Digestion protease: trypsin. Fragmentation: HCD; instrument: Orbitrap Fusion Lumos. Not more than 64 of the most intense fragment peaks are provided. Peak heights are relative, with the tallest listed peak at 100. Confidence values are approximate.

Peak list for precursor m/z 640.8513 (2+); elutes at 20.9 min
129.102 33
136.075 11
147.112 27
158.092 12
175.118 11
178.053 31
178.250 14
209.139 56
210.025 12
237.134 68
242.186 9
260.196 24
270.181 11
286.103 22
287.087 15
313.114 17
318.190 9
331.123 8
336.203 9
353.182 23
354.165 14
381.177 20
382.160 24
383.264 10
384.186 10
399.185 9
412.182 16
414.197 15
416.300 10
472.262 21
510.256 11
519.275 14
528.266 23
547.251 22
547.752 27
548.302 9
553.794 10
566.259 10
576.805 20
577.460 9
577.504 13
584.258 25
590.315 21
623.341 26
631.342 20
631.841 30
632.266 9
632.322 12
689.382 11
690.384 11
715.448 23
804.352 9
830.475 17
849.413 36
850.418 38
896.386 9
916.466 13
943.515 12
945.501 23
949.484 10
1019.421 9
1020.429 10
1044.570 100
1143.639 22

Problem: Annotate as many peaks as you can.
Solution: 147.112 y1+ +K | 416.300 y3+ +LR | 715.448 y6+ +GLE | 830.475 y7+ +D | 945.501 y8+ +D | 1044.570 y9+ +V | 1143.639 y10+ +V | 237.134 b2+ +HV | 336.203 b3+ +V | 566.259 b5+ +DD | 129.102 y1-H2O+ | 318.190 b3-H2O+ | 209.139 a2+ | 631.841 precursor-H2O++

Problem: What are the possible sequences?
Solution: HVVDDGLELRK 99%

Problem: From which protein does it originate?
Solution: Cullin-associated NEDD8-dissociated protein 1 (CAND1, Q8L5Y6), residues 1073 to 1083 (other genes whose proteins hold it: 4).

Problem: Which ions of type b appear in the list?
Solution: b2, b3 and b5.

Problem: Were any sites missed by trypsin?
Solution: The missed-cleavage count is 1, with no cut after R10.

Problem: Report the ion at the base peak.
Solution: m/z 1044.570, ion y9+, the last 9 residues (VDDGLELRK), charge 1+.